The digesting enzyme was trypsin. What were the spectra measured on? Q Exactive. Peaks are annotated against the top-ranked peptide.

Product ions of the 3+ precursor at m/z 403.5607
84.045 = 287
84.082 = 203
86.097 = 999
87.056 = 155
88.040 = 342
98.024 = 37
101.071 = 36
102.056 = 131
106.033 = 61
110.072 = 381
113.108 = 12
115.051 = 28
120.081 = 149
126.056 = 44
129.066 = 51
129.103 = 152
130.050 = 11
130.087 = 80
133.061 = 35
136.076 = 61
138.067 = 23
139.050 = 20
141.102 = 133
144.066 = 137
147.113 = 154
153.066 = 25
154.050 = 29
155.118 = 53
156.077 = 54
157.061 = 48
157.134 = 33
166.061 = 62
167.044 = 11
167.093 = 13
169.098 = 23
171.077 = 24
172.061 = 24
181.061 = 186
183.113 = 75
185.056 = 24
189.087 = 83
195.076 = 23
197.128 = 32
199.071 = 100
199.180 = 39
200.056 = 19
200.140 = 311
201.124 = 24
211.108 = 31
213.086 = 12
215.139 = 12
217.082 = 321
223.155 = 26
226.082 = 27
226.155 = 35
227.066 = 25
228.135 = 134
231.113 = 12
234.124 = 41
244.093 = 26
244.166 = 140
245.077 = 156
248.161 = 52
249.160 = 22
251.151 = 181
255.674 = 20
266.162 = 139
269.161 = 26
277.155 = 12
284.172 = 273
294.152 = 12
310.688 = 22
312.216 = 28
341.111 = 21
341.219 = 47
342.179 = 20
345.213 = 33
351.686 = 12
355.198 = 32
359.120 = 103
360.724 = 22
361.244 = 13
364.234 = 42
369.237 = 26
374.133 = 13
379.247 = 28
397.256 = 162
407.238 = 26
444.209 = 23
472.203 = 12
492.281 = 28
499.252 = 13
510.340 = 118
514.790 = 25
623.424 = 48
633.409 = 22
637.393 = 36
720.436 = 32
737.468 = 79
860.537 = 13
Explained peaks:
147.113 → y1 +K
284.172 → y2 +H
397.256 → y3 +I
510.340 → y4 +L
255.674 → y4^2
623.424 → y5 +L
312.216 → y5^2
737.468 → y6 +N
369.237 → y6^2
245.077 → b2 +DE
359.120 → b3 +N
472.203 → b4 +I
129.103 → y1-H2O
130.087 → y1-NH3
266.162 → y2-H2O
379.247 → y3-H2O
720.436 → y6-NH3
360.724 → y6-NH3^2
227.066 → b2-H2O
341.111 → b3-H2O
88.040 → a1
217.082 → a2
444.209 → a4
200.140 → int(NI-CO)
223.155 → int(IH-CO)
226.082 → int(EN-H2O)
228.135 → int(NI)
244.093 → int(EN)
251.151 → int(IH)
341.219 → int(INL)
342.179 → int(NIN)
364.234 → int(LIH)
84.045 → E-H2O immonium
84.082 → K-NH3 immonium
86.097 → L/I immonium
87.056 → N immonium
102.056 → E immonium
110.072 → H immonium
Top candidate: DENINLLIHK 99%
Molecular formula: C53H89N15O17
Calculated monoisotopic mass: 1207.6561 Da
Bonds covered: 8 of 9
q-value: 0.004
Observed mass: 1207.660 Da
Termini: one end was not made by the enzyme